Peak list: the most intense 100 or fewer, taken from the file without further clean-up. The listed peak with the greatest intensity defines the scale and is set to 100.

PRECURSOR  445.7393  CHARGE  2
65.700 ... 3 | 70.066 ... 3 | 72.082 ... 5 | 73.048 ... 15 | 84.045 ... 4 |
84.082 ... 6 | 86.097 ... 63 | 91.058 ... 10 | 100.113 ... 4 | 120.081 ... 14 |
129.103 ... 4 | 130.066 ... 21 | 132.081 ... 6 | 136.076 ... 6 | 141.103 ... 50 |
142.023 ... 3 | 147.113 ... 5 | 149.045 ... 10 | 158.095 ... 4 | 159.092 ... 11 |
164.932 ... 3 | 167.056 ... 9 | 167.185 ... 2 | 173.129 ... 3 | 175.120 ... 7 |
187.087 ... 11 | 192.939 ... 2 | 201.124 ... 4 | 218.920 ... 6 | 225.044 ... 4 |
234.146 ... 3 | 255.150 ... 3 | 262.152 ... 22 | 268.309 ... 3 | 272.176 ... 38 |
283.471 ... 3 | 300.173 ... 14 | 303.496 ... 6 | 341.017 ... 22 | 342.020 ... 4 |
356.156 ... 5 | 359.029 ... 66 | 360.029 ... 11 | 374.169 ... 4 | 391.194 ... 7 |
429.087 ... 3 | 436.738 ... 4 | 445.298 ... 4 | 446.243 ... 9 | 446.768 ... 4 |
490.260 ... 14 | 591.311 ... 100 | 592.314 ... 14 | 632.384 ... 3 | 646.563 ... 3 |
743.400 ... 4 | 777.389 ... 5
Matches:
  LWTVESR (secure, 99%)
Modified residues: none; Theoretical neutral mass: 889.4658 Da; Backbone bonds with an ion: 6 of 6; Precursor neutral mass: 889.464 Da; Order taken from the database: none
Peak labels: imm(V) = 72.082; imm(E-H2O) = 84.045; imm(L/I) = 86.097; y1-NH3 = 158.095; imm(W) = 159.092; internal TV-CO = 173.129; y1 = 175.120; internal TV = 201.124; y2 = 262.152; a2 = 272.176; b2 = 300.173; y3-NH3 = 374.169; y3 = 391.194; precursor-H2O++ = 436.738; y4 = 490.260; y5 = 591.311; y5 13C = 592.314; y6 = 777.389

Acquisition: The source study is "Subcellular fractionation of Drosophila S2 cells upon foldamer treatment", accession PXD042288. The material is from Drosophila melanogaster. Sample conditions: material: cultured cells; medium: Schneider's Drosophila medium; time: 48 h. Enzymatic digestion was performed using trypsin. Instrument: Q Exactive HF; fragmentation: HCD.